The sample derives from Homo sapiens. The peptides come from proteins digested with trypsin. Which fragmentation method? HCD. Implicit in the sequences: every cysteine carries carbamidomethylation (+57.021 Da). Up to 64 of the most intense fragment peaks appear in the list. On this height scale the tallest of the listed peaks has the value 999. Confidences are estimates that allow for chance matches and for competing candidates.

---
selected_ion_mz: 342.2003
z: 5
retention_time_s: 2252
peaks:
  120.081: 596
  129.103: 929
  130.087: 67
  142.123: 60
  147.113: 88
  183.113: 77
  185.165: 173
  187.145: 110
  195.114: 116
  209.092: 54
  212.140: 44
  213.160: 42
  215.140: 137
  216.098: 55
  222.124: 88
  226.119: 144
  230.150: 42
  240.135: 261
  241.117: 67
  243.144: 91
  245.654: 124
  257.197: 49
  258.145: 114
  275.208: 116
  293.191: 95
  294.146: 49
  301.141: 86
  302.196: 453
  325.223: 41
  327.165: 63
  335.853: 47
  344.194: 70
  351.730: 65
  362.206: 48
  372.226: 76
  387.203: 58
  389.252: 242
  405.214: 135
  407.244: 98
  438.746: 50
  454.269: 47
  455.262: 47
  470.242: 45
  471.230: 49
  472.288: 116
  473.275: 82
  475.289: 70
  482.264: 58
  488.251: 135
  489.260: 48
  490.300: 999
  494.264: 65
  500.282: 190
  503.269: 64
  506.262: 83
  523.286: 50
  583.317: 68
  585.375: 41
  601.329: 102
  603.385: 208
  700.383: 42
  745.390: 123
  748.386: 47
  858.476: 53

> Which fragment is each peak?
147.113: y1 | 275.208: y2 | 389.252: y3 | 490.300: y4 | 245.654: y4²⁺ | 603.385: y5 | 302.196: y5²⁺ | 351.730: y6²⁺ | 258.145: b2 | 405.214: b3 | 506.262: b4 | 438.746: b7²⁺ | 503.269: b8²⁺ | 129.103: y1-H2O | 130.087: y1-NH3 | 257.197: y2-H2O | 372.226: y3-NH3 | 472.288: y4-H2O | 473.275: y4-NH3 | 585.375: y5-H2O | 293.191: y5-H2O²⁺ | 407.244: y7-H2O²⁺ | 240.135: b2-H2O | 241.117: b2-NH3 | 387.203: b3-H2O | 488.251: b4-H2O | 858.476: b7-H2O | 494.264: b8-H2O²⁺ | 230.150: a2 | 185.165: VL-CO internal | 187.145: LT-CO internal | 213.160: VL internal | 215.140: LT internal | 216.098: TN internal | 243.144: NK internal | 344.194: TNK internal | 120.081: Imm-F

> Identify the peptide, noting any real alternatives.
{"KEFTKLEEVLTNKK": 0.99}

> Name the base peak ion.
m/z 490.300 is y4: the last 4 residues (TNKK), charge 1+.

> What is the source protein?
Glutathione S-transferase omega-1 (GSTO1, P78417), residues 148 to 161.

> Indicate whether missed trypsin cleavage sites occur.
Number missed: 3, directly after K1, K5 and K13.

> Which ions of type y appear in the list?
y1, y2, y3, y4, y5 and y6.